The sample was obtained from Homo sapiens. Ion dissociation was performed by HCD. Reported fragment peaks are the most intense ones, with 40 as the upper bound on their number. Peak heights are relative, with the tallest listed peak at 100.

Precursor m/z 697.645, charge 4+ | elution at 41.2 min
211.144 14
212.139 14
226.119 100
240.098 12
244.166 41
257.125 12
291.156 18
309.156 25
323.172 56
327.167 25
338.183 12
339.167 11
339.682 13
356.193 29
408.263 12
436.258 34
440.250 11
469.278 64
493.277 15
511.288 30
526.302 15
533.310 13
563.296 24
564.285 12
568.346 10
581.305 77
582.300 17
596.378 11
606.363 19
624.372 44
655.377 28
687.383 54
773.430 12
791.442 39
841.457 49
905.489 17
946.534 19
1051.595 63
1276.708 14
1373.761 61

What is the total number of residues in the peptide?
Number of residues: 25.

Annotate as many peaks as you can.
ion	m/z
y2 +PK	244.166
y4 +PQ	469.278
y5 +V	568.346
y6 +S	655.377
y7 +W	841.457
y9 +PL	1051.595
y9²⁺	526.302
y11 +PQ	1276.708
y12 +P	1373.761
y12²⁺	687.383
b2 +QQ	257.125
b3 +V	356.193
b5 +PQ	581.305
b7 +PI	791.442
b2-NH3	240.098
b3-H2O	338.183
b3-NH3	339.167
b5-H2O	563.296
b7-H2O	773.430
internal-PI	211.144
internal-PQ	226.119
internal-PQT-H2O	309.156
internal-PQP	323.172
internal-PQT	327.167
internal-PQPI	436.258
internal-IPQT	440.250
internal-PQTLA	511.288
internal-PQPIP	533.310
internal-PQTLAL	624.372

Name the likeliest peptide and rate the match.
{"QQVPQPIPQTLALPPQPLWSVPQPK": 0.99}

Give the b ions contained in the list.
b2, b3, b5 and b7.

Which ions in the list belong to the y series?
y2, y4, y5, y6, y7, y9, y11 and y12.

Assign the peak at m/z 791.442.
m/z 791.442, ion b7, the first 7 residues (QQVPQPI), charge 1+.

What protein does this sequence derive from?
Beta-casein (CSN2, P05814), residues 151 to 175.